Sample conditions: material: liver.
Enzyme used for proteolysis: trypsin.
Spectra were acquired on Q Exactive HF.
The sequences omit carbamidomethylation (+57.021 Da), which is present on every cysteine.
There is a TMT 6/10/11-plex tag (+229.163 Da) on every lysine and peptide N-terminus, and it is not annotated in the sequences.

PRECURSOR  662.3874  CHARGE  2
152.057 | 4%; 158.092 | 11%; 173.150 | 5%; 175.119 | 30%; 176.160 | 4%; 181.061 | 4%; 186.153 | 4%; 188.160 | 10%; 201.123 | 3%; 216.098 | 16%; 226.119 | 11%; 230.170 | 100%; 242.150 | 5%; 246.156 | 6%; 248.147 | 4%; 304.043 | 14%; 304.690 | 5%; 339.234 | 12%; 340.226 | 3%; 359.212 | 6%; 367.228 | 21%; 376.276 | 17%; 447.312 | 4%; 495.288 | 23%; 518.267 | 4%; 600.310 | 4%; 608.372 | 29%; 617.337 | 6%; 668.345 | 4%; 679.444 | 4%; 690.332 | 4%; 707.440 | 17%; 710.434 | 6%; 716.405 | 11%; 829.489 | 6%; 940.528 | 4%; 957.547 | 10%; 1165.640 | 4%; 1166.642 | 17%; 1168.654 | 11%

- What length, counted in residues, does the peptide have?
  Number of residues: 10.

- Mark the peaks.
  y1 +R (175.119); y2 +A (246.156); y5 +GSQ (518.267); y6 +V (617.337); y7 +V (716.405); y8 +L (829.489); y9 +Q (957.547); b1 +H (367.228); b2 +Q (495.288); b3 +L (608.372); b4 +V (707.440); y1-NH3 (158.092); y6-NH3 (600.310); y9-NH3 (940.528); a1 (339.234); a4 (679.444); int(SQ) (216.098); int(QL) (242.150); intact tag (230.170)

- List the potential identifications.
  HQLVVGSQAR, confident